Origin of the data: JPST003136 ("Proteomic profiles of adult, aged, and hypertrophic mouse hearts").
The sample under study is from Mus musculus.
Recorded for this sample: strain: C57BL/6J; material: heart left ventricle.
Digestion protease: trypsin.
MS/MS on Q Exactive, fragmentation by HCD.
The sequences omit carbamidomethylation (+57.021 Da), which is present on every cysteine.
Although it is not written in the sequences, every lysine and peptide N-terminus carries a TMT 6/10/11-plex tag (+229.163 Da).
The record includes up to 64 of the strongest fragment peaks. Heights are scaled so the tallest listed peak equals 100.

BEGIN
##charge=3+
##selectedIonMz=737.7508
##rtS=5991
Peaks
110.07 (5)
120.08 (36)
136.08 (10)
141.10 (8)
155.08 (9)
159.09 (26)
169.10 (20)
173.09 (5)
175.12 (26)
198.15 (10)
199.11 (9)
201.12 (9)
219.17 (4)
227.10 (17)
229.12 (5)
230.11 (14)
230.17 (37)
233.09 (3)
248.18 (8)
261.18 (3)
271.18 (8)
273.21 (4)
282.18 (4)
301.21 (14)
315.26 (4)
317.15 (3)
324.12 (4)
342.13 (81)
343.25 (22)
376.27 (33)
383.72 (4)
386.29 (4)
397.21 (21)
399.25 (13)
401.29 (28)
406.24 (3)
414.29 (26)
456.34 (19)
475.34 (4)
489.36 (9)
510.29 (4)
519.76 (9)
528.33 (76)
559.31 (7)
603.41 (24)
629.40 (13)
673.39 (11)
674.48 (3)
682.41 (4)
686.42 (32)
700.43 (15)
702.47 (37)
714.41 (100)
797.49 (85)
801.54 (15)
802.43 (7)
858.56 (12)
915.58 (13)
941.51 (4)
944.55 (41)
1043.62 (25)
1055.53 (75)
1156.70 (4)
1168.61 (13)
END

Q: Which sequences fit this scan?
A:
1. AINWPEDIVFPALDILR (prob. 0.99)

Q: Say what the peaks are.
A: b4 at 714.41, y7 at 797.49, internal-PED at 342.13, b3 at 528.33, b7 at 1055.53, y8 at 944.55, tag ion at 230.17, imm(F) at 120.08, a4 at 686.42, y3 at 401.29, imm(W) at 159.09, y1 at 175.12, b2 at 414.29, y9 at 1043.62, internal-PALD at 397.21, internal-PA at 169.10, internal-PE at 227.10, y6 at 700.43, b1 at 301.21, y5 at 629.40, b8 at 1168.61, y7^2+ at 399.25, internal-DI-28 at 201.12, internal-PE-28 at 199.11, y2-17 at 271.18, internal-PA-28 at 141.10, internal-DI at 229.12, internal-PAL at 282.18, y10 at 1156.70, internal-PALDI at 510.29, a2 at 386.29, a1 at 273.21, internal-PED-18 at 324.12

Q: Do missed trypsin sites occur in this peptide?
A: Zero missed sites.

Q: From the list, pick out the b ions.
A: b1, b2, b3, b4, b7 and b8.

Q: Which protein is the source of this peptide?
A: Phospholipase A-2-activating protein (Plaa, P27612), residues 602 to 618.